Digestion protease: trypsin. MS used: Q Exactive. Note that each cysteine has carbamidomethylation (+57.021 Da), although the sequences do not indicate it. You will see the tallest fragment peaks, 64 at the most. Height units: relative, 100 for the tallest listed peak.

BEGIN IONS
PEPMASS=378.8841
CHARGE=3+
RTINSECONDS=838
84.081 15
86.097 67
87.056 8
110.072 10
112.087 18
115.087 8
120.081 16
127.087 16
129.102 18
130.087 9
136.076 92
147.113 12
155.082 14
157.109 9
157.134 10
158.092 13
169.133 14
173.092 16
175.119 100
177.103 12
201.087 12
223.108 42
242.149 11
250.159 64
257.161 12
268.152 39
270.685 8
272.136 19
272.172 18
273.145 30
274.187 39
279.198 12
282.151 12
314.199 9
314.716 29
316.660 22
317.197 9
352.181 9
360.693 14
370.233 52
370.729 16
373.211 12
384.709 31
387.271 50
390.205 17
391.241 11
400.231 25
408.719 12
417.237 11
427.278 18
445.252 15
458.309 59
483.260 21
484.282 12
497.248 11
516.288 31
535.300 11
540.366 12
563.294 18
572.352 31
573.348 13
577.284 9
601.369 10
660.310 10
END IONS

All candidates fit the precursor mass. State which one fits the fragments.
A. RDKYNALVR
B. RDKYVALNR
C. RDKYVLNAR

A. Series b and y, matched ions: 9 for A, 6 for B and 7 for C.

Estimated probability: 99%
Fragment annotation: {"84.081": "immonium K-NH3", "86.097": "immonium L/I", "87.056": "immonium N", "112.087": "immonium R-NH3", "136.076": "immonium Y", "157.109": "y1-H2O", "158.092": "y1-NH3", "175.119": "y1", "257.161": "y2-NH3", "272.136": "b2", "273.145": "b4-H2O 2+", "274.187": "y2", "282.151": "b4 2+", "373.211": "p-NH3 3+", "387.271": "y3", "400.231": "b3", "458.309": "y4", "535.300": "a4", "563.294": "b4", "572.352": "y5", "660.310": "b5-NH3"}